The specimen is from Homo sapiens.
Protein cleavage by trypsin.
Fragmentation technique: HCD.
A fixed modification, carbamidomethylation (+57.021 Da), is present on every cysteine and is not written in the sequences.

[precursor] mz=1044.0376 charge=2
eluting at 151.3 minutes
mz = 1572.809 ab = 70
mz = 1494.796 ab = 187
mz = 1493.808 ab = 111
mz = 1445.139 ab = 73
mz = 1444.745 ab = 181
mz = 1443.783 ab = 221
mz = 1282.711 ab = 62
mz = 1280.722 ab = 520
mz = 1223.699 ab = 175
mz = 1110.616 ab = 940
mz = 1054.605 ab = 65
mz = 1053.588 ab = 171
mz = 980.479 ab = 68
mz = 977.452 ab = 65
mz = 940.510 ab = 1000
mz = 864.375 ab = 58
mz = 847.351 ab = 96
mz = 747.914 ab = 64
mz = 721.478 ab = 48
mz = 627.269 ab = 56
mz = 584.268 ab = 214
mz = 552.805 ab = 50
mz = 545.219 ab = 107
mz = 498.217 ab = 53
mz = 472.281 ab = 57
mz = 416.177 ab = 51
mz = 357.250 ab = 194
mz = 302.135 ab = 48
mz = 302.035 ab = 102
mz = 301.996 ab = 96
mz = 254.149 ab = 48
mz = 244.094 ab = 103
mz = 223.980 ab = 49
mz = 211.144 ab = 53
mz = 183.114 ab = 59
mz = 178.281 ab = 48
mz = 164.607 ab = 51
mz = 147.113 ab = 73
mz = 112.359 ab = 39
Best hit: VTAENEYGIGLPAQTADPIK (0.99)
Theoretical neutral mass: 2086.0582 Da
Explained intensity: 73%
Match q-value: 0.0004
From protein: Titin (TTN, Q8WZ42)
Marked peaks:
147.113  y1+
183.114  b2-H2O+
211.144  LP internal
244.094  EN internal
254.149  b3-H2O+
302.135  TAE internal
357.250  y3+
416.177  TAEN internal
472.281  y4+
498.217  b5-NH3+
584.268  PAQTAD internal
847.351  b8-NH3+
864.375  b8+
940.510  y9+
977.452  b9+
1053.588  y10+
1110.616  y11+
1223.699  y12+
1280.722  y13+
1443.783  y14+